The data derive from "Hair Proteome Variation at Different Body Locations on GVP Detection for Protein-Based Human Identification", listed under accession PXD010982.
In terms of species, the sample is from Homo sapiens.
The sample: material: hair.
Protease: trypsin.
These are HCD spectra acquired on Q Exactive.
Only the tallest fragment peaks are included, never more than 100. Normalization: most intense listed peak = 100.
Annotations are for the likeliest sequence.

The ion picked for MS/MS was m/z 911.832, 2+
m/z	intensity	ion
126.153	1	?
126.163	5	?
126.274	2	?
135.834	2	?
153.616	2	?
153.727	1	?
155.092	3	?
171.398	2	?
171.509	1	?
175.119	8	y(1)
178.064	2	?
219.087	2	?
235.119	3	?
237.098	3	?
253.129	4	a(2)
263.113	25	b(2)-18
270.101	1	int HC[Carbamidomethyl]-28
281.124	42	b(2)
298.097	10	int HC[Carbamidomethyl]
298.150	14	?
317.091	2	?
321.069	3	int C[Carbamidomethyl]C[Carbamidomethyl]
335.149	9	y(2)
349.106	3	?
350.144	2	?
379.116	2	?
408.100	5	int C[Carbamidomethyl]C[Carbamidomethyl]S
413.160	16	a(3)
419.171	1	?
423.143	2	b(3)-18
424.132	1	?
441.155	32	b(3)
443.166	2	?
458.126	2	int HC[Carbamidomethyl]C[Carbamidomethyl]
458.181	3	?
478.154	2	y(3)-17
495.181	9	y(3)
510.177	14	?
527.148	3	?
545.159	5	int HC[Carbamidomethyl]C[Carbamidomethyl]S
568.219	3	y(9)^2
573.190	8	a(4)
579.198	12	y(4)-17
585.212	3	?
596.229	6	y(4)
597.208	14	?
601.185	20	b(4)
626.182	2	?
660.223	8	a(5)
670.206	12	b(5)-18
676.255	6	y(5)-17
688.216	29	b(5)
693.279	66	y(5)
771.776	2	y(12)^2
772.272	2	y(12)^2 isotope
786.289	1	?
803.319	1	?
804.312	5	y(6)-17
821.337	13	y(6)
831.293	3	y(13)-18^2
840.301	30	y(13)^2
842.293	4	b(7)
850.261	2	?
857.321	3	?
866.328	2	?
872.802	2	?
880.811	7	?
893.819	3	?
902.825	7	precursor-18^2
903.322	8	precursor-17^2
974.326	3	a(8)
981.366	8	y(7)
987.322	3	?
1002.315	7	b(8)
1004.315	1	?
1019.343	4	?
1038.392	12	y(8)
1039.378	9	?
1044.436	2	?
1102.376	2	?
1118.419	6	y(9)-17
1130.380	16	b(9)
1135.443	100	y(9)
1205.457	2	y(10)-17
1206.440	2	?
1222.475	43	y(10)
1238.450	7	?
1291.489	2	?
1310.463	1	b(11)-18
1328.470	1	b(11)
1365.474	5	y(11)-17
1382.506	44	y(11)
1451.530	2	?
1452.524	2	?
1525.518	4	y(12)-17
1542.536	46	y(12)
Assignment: [Acetyl]-THC[Carbamidomethyl]C[Carbamidomethyl]SPGC[Carbamidomethyl]QPTC[Carbamidomethyl]C[Carbamidomethyl]R (99%)
Bond coverage: 13 of 13
Protein match: Keratin-associated protein 9-6 (KRTAP9-6, A8MVA2)
Protein positions: 2-15
Species: Homo sapiens
Observed mass: 1821.649 Da